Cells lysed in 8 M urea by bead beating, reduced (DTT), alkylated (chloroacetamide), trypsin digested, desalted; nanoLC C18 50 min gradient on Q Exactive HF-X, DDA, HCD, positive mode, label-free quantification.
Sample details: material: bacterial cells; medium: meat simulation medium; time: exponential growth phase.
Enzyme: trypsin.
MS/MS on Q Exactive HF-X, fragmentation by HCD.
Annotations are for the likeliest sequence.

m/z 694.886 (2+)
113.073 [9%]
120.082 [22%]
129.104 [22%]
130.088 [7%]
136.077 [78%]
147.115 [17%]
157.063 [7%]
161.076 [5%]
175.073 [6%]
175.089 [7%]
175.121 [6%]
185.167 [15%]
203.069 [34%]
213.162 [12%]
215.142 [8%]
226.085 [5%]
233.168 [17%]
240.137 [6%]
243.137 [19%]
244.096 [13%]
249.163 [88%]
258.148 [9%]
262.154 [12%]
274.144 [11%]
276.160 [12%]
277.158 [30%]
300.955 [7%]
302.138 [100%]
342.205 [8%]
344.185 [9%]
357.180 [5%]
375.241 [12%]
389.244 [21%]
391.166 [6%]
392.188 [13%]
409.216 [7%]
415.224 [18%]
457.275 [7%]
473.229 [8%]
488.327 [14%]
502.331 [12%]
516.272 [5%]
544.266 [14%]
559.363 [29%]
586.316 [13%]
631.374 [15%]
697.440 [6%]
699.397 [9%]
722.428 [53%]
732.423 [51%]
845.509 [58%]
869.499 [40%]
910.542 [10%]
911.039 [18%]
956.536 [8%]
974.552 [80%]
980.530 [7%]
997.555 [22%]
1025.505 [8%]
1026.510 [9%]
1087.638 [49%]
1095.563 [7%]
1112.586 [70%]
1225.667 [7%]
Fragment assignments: b3 at 302.14 | y8 at 974.55 | y7 at 845.51 | y6 at 732.42 | y9 at 1087.64 | b2 at 203.07 | y1-H2O at 129.10 | y3 at 389.24 | b4 at 415.22 | y1 at 147.12 | y5 at 631.37 | b5 at 544.27 | y2 at 276.16 | y4 at 502.33 | a3 at 274.14 | internal EIT at 344.19 | y2-H2O at 258.15 | internal EITE at 473.23 | y8-H2O at 956.54 | internal VLE at 342.21 | internal LEIT at 457.28 | y1-NH3 at 130.09 | a2 at 175.07 | a5 at 516.27
Shortlist:
1) SDVLEITEILEK, 99%
Elemental formula: C61H105N13O23; Monoisotopic mass: 1387.7446 Da; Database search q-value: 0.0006; Precursor neutral mass: 1387.757 Da; Peptide ends: one end was not made by the enzyme; Order not shown by the fragments: S1-D2